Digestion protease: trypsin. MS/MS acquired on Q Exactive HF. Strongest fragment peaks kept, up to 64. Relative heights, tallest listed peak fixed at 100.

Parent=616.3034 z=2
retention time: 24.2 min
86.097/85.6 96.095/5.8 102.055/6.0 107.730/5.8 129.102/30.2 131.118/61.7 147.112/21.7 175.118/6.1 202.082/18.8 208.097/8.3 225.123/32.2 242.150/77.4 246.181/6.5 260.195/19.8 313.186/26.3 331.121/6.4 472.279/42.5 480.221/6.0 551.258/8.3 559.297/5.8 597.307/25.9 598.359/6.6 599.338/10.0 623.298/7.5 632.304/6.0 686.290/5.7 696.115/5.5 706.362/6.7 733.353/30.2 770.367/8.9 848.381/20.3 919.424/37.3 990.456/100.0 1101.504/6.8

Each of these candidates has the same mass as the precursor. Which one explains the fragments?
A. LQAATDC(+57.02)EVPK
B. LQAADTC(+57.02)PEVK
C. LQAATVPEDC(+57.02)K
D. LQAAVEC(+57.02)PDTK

Best fit: B

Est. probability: 99%
Annotation: y1 = 147.112, y2 = 246.181, y4 = 472.279, y5 = 632.304, y6 = 733.353, y7 = 848.381, y8 = 919.424, y9 = 990.456, b2 = 242.150, b3 = 313.186, y1-H2O = 129.102, b2-NH3 = 225.123, immonium L/I = 86.097, immonium E = 102.055